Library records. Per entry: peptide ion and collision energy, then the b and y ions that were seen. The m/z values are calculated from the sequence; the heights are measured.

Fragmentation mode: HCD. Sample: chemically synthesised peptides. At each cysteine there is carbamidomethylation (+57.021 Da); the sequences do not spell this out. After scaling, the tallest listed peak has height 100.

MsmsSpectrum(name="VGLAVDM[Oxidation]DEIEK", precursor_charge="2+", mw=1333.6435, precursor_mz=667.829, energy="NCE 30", mz=[895.3713,994.4398,1065.4769,270.1812,341.2183,147.1128,780.3444,1235.5824,157.0972,533.2421,589.7841,276.1554,497.7235,633.3090,518.2820,389.2395,440.2867,1178.5609,618.2949], intensity=[100,81,68,64,46,21,20,19,16,16,14,12,11,11,10,9,9,5,4], annotation=["y7","y8","y9","b3","b4","y1","y6","y11","b2","y9^2","y10^2","y2","y8^2","y5","y4","y3","b5","y10","y11^2"])

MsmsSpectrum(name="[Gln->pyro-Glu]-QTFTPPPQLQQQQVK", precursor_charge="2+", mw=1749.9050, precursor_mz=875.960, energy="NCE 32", mz=[645.8619,597.3355,1290.7164,1193.6637,1096.6110,548.8091,461.2031,871.4996,147.1128,758.4155,246.1812,360.1554,630.3569,999.5582,374.2398,436.2534,502.2984,558.2559,696.3857], intensity=[100,70,34,31,30,23,17,10,9,8,6,5,4,4,2,2,2,2,2], annotation=["y11^2","y10^2","y11","y10","y9","y9^2","b4","y7","y1","y6","y2","b3","y5","y8","y3","y7^2","y4","b5","y12^2"])

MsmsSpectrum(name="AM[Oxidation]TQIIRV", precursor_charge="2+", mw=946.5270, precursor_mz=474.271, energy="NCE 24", mz=[729.4617,219.0798,500.3555,628.4141,274.1874,415.7313,438.7522,387.2714,320.1275,561.2701,118.0863,674.3542,448.1860,365.2345], intensity=[100,42,22,22,17,15,14,13,9,7,6,5,4,3], annotation=["y6","b2","y4","y5","y2","b7^2","y7^2","y3","b3","b5","y1","b6","b4","y6^2"])

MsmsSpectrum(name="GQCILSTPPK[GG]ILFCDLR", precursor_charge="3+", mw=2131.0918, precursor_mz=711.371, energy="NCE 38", mz=[686.8739,288.2030,638.3475,823.4131,346.1180,1372.7406,710.3290,936.4971,186.0873,1275.6877,175.1190,563.2606,1178.6350,403.2299,459.2020,589.8212,1560.8203,572.2861,737.3978,1473.7882], intensity=[100,71,39,35,30,29,28,28,26,26,10,10,9,3,3,3,3,2,1,1], annotation=["y10^2","y2","y9^2","y6","b3","y10","y5","y7","b2","y9","y1","y4","y8","y3","b4","y8^2","y12","b5","y11^2","y11"])